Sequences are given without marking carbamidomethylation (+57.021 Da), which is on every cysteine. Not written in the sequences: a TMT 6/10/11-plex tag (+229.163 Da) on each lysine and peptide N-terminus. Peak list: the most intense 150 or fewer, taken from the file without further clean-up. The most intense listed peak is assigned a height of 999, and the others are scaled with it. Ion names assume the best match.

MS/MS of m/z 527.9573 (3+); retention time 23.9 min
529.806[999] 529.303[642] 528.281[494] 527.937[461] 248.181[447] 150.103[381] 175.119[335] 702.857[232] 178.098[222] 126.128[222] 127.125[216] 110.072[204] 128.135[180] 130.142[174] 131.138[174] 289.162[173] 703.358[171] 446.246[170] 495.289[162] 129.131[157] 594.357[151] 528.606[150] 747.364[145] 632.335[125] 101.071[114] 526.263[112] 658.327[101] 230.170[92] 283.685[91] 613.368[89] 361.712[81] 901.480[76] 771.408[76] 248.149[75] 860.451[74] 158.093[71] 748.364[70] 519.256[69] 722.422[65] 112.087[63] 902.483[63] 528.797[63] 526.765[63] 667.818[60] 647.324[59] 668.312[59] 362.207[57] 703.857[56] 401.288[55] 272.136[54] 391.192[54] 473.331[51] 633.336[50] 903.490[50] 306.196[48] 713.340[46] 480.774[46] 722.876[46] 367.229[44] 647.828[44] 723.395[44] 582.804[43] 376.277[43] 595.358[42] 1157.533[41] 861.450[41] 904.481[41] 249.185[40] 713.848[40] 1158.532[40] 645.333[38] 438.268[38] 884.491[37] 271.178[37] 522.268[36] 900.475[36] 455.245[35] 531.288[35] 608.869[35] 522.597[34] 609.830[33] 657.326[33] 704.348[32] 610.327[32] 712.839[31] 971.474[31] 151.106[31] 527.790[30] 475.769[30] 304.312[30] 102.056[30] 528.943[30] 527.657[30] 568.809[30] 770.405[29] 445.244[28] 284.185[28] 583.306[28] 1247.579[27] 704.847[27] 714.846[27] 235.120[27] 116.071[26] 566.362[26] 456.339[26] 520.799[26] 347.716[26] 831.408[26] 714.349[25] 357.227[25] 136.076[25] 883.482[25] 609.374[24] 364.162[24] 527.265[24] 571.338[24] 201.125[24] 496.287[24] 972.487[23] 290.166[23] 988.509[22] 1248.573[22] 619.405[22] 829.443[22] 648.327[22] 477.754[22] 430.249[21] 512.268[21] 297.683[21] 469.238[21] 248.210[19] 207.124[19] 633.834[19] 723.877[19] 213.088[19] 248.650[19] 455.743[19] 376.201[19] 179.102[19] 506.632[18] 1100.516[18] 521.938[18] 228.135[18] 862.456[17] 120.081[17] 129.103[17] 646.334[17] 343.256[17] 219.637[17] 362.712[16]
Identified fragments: y1 +R at 175.119, y3 +SE at 391.192, y4 +Q at 519.256, y5 +L at 632.335, y6 +D at 747.364, y7 +I at 860.451, y8 +Q at 988.509, b1 +H at 367.229, b2 +A at 438.268, b2^2 at 219.637, b3 +G at 495.289, b3^2 at 248.149, b4 +V at 594.357, b4^2 at 297.683, b5 +Q at 722.422, b5^2 at 361.712, b7^2 +ID at 475.769, y1-NH3 at 158.093, y8-NH3 at 971.474, a4 at 566.362, int(AGV) at 228.135, imm Q at 101.071, imm E at 102.056, imm H at 110.072, imm R-NH3 at 112.087, whole tag at 230.170, reporter at 126.128, reporter at 127.125, reporter at 128.135, reporter at 129.131, reporter at 130.142, reporter at 131.138, b3^2+i at 248.650, b4+i at 595.358, y5+i at 633.336, y6+i at 748.364, y7+i at 861.450, y7+2i at 862.456
Likeliest peptide: HAGVQIDLQSER
Match confidence: 99%
Other possibilities: none
Modified residues: only the fixed ones
Chemical formula: C64[13C]4H113N20[15N]O22
Calculated mass: 1580.8474 Da
Backbone bonds with an ion: 10 of 11
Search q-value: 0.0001
Stretches of unproven order: S10-E11

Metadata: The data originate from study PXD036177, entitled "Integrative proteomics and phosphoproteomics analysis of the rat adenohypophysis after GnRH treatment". The sample originates from Rattus norvegicus. Proteolysis was carried out with trypsin. Peptides were fragmented with HCD and the spectra were recorded on Q Exactive HF.